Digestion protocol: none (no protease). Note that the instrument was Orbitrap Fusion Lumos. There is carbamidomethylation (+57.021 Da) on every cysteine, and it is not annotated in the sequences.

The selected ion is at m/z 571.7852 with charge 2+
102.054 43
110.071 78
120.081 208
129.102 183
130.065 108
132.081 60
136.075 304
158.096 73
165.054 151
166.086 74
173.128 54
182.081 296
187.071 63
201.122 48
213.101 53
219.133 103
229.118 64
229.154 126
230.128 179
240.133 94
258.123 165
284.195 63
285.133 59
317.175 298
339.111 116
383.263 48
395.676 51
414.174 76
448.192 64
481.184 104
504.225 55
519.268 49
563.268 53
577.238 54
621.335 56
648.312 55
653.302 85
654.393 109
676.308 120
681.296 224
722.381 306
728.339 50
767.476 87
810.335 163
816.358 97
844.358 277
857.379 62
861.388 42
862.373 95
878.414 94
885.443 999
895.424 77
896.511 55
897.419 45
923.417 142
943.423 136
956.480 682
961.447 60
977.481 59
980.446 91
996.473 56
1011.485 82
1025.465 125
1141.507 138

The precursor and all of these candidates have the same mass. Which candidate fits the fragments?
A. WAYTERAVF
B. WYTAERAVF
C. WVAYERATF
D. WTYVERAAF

WAYTERAVF, candidate A. Matched b and y ions per candidate: 8 for A, 5 for B, 3 for C and 3 for D.

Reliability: 0.99
Marked peaks:
| m/z | ion |
|---|---|
| 102.054 | imm. E |
| 120.081 | imm. F |
| 136.075 | imm. Y |
| 166.086 | y1 |
| 230.128 | a2 |
| 258.123 | b2 |
| 395.676 | b6-NH3(2+) |
| 504.225 | b4-H2O |
| 563.268 | p-NH3(2+) |
| 621.335 | y5 |
| 722.381 | y6 |
| 861.388 | b7-NH3 |
| 878.414 | b7 |
| 885.443 | y7 |
| 956.480 | y8 |
| 977.481 | b8 |